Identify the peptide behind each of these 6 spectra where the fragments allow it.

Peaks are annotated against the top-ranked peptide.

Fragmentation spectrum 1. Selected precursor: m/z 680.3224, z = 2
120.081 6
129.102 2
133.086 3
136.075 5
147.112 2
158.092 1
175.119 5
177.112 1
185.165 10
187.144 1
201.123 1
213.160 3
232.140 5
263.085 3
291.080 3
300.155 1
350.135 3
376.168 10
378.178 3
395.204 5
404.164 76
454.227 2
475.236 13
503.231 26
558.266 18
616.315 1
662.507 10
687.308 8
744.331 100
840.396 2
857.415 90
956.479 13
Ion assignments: y1 +R = 175.119, y2 +G = 232.140, y3 +Y = 395.204, y4 +Y = 558.266, y5 +E = 687.308, y6 +G = 744.331, y7 +I = 857.415, y8 +V = 956.479, b2 +C(+39.99)F = 291.080, b3 +L = 404.164, b4 +V = 503.231, b5 +I = 616.315, y1-17 = 158.092, y3-17 = 378.178, y7-17 = 840.396, a2 = 263.085, a3 = 376.168, a4 = 475.236, internal-LV-28 = 185.165, internal-LV = 213.160, internal-IGE = 300.155, internal-GEY = 350.135, immonium F = 120.081, immonium Y = 136.075
Peptide call: C(+39.99)FLVIGEYYGR
Estimated probability: 0.75

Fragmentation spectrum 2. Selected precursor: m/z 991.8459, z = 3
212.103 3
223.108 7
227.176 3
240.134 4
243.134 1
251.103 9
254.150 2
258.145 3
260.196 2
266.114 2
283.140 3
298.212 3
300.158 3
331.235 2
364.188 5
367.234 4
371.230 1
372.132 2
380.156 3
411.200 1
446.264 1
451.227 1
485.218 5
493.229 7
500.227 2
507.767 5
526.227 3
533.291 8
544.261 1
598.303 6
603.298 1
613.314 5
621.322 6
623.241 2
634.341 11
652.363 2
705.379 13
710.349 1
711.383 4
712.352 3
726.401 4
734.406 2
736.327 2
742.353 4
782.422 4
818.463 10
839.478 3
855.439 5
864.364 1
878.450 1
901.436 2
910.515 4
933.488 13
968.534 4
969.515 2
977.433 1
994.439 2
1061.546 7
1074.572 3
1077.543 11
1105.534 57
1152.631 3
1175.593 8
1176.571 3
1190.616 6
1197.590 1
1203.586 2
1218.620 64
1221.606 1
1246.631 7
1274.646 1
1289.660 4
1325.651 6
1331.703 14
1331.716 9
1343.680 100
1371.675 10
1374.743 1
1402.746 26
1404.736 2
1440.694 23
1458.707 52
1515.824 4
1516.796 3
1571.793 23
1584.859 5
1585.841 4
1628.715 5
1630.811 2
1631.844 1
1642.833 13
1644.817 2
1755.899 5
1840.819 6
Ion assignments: y2 +IK = 260.196, y3 +A = 331.235, y4 +D = 446.264, y5 +S = 533.291, y6 +T = 634.341, y7 +A = 705.379, y8 +L = 818.463, y9 +D = 933.488, y10 +Q = 1061.546, y11 +N = 1175.593, y12 +A = 1246.631, y13 +P = 1343.680, y14 +S(+27.99) = 1458.707, y15 +I = 1571.793, y16 +A = 1642.833, y17 +L = 1755.899, y17^2 = 878.450, b2 +SY = 251.103, b3 +I = 364.188, b4 +E = 493.229, b5 +K = 621.322, b9 = 1105.534, b10 +I = 1218.620, b11 +L = 1331.703, b12 +A = 1402.746, b13 +I = 1515.824, y5-18^2 = 258.145, y14-18 = 1440.694, b9-18^2 = 544.261, a2 = 223.108, a9 = 1077.543, a10 = 1190.616, a12 = 1374.743, internal-PN = 212.103, internal-II = 227.176, internal-IE = 243.134, internal-PAN = 283.140, internal-ILA = 298.212, internal-AIS(+27.99) = 300.158, internal-IEK = 371.230, internal-PNC(+57.02) = 372.132, internal-PANQ = 411.200, internal-PNC(+57.02)I = 485.218, internal-KPNC(+57.02) = 500.227, internal-PANQD = 526.227, internal-PNC(+57.02)II = 598.303, internal-PNC(+57.02)IIL = 711.383
Peptide call: SYIEKPNC(+57.02)IILAIS(+27.99)PANQDLATSDAIK
Estimated probability: 0.90
Modified residues: carbamidomethylation on C8 and formylation on S14; Formula: C130H213N33O44S; Explained intensity: 79%; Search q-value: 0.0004

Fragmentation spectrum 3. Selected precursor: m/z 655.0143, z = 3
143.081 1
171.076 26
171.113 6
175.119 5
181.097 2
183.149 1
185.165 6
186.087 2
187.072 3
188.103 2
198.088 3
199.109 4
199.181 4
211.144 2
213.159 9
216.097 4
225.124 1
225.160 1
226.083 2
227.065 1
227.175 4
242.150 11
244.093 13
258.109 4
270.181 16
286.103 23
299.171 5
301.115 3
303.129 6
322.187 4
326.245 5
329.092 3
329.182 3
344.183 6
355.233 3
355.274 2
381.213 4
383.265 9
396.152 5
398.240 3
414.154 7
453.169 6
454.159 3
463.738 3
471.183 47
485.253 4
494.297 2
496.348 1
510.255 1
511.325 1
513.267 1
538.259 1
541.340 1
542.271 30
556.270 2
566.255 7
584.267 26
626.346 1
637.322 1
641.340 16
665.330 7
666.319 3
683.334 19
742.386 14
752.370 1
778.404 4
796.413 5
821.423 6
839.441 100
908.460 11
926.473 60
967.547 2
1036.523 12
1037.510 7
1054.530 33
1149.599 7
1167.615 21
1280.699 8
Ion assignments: y1 +R = 175.119, y2 +F = 322.187, y3 +Y = 485.253, y4 +G = 542.271, y5 +V = 641.340, y6 +T = 742.386, y7 +P = 839.441, y8 +S = 926.473, y8^2 = 463.738, y9 +Q = 1054.530, y10 +L = 1167.615, y11 +I = 1280.699, b2 +(+27.99)-AA = 171.076, b3 +D = 286.103, b5 +QG = 471.183, b6 +L = 584.267, b7 +V = 683.334, b8 +I = 796.413, y7-18 = 821.423, y8-18 = 908.460, y9-18 = 1036.523, y9-17 = 1037.510, y10-18 = 1149.599, b4-18 = 396.152, b5-18 = 453.169, b5-17 = 454.159, b6-18 = 566.255, b7-18 = 665.330, b8-18 = 778.404, a2 = 143.081, a3 = 258.109, a6 = 556.270, internal-GL = 171.113, internal-PT-18 = 181.097, internal-LV-28 = 185.165, internal-QG = 186.087, internal-AD = 187.072, internal-QS-28 = 188.103, internal-QS-18 = 198.088, internal-PT = 199.109, internal-IL-28 = 199.181, internal-LV = 213.159, internal-QS = 216.097, internal-IL = 227.175, internal-LQ = 242.150, internal-DQ = 244.093, internal-GLV = 270.181, internal-QGL = 299.171, internal-DQG = 301.115, internal-LVI = 326.245, internal-LQS = 329.182, internal-ILQ = 355.233, internal-GLVI = 383.265, internal-QGLV = 398.240
Peptide call: (+27.99)-AADQGLVILQSPTVGYFR
Estimated probability: 0.70

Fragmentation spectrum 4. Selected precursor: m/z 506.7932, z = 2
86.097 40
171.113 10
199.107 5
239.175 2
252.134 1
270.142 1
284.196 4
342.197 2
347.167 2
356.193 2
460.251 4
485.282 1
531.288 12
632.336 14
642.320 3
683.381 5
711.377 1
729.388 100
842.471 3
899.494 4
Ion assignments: y3 +S(+27.99)GR = 347.167, y4 +I = 460.251, y5 +A = 531.288, y6 +T = 632.336, y7 +P = 729.388, y8 +L = 842.471, y9 +G = 899.494, b2 +LG = 171.113, b3 +L = 284.196, y7-18 = 711.377, y7-18^2 = 356.193, internal-PT = 199.107, internal-PTA-18 = 252.134, internal-PTA = 270.142, immonium L/I = 86.097
Peptide call: LGLPTAIS(+27.99)GR
Estimated probability: 0.85
Modified residues: formylation on S8; Formula: C44H77N13O14; Explained intensity: 95%; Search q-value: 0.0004

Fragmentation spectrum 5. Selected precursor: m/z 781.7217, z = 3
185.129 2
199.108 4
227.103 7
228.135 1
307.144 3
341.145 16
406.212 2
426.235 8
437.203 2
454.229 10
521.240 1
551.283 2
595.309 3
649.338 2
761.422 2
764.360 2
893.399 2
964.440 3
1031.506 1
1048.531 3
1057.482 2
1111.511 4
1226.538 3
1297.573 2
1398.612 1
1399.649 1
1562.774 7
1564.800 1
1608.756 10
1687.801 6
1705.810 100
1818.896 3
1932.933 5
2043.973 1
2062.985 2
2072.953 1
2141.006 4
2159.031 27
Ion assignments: y2 +C(+57.02)K = 307.144, y3 +V = 406.212, y4 +D = 521.240, y5 +K = 649.338, y6 +D = 764.360, y7 +E = 893.399, y8 +A = 964.440, y9 +F = 1111.511, y10 +D = 1226.538, y11 +A = 1297.573, y12 +T = 1398.612, y14 +PL = 1608.756, y15 +P = 1705.810, y16 +L = 1818.896, y17 +N = 1932.933, y19 +PE = 2159.031, b2 +AI = 185.129, y15-18 = 1687.801, y18-18 = 2043.973, y19-18 = 2141.006, b15-17 = 1562.774, internal-PE-28 = 199.108, internal-PE = 227.103, internal-NL = 228.135, internal-PEN = 341.145, internal-IPEN = 454.229, internal-PENLP = 551.283, internal-PPLTAD = 595.309
Peptide call: AIPENLPPLTADFAEDKDVC(+57.02)K
Estimated probability: 0.99
Modified residues: carbamidomethylation on C20; Formula: C103H163N25O35S; Explained intensity: 91%; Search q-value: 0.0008

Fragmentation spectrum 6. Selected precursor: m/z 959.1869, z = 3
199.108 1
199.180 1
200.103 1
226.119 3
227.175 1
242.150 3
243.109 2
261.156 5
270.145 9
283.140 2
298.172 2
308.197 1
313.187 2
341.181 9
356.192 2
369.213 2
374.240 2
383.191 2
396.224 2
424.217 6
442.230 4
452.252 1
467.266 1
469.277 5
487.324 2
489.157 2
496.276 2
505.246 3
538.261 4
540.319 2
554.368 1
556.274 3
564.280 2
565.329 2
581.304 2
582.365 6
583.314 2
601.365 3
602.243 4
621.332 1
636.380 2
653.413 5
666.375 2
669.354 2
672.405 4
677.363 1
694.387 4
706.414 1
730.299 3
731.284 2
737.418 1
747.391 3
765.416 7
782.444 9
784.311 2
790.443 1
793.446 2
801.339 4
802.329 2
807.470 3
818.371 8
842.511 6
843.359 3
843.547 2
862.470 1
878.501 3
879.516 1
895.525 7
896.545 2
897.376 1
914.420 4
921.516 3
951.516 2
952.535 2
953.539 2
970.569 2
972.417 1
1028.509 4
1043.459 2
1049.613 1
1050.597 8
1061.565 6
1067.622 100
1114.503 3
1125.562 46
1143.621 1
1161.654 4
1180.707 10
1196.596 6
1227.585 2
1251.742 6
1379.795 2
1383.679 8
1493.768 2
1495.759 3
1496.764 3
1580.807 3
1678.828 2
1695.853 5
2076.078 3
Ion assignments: y2 +NK = 261.156, y3 +L = 374.240, y4 +L = 487.324, y5 +N = 601.365, y6 +A = 672.405, y8 +GL = 842.511, y9 +Q = 970.569, y10 +P = 1067.622, y11 +L = 1180.707, y12 +A = 1251.742, y13 +Q = 1379.795, b2 +LL = 227.175, b4 +NQ = 469.277, b5 +L = 582.365, b7 +AE = 782.444, b8 +I = 895.525, b13 = 1383.679, b14 +L = 1496.764, b16 +QA = 1695.853, y9-17 = 953.539, y10-17 = 1050.597, b4-17 = 452.252, b5-17 = 565.329, b7-17 = 765.416, b8-17 = 878.501, b16-17 = 1678.828, a2 = 199.180, a5 = 554.368, internal-QA = 200.103, internal-PQ = 226.119, internal-QL = 242.150, internal-NQ = 243.109, internal-PQG = 283.140, internal-QLA = 313.187, internal-LNQ = 356.192, internal-LPQG = 396.224, internal-QLAE = 442.230, internal-PQGLAN = 581.304
Peptide call: LLNQLAEIGNS(+27.99)SDLQALPQGLANLLNK
Estimated probability: 0.45
Alternative assignments: LLNQLAEIGNSS(+27.99)DLQALPQGLANLLNK [0.45]
Too few site-determining ions to place the modification firmly.

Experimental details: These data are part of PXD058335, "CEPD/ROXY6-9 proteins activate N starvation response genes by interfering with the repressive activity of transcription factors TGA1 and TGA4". Taxon: Arabidopsis thaliana. Digestion: trypsin. Mass spectrometer: Q Exactive HF. Fragment peaks have been charge-reduced to 1+ wherever their charge could be determined.